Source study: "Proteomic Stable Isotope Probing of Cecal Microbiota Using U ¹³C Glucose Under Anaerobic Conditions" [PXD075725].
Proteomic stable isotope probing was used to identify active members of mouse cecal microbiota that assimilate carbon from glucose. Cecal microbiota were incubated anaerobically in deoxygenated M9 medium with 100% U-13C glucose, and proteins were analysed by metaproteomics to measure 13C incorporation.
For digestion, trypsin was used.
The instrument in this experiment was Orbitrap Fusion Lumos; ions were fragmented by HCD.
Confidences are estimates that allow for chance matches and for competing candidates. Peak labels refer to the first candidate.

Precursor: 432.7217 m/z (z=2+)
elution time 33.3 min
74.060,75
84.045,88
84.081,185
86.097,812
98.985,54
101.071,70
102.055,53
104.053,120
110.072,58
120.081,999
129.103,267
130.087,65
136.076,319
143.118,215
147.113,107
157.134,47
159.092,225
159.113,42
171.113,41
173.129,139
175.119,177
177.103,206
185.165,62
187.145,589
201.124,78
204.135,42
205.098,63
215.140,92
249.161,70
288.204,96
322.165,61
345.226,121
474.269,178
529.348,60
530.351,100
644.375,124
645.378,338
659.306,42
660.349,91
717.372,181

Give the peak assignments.
120.081 imm. F | 159.092 imm. W | 177.103 a2 | 717.372 y6 | 474.269 y4 | 175.119 y1 | 345.226 y3 | 660.349 y5 | 84.045 imm. E-18 | 205.098 b2 | 322.165 y5-17(2+) | 102.055 imm. E

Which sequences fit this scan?
FGWEVAR
Est. probability: 0.99

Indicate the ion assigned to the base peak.
The identity of the m/z 120.081 peak is imm. F: the immonium ion of phenylalanine.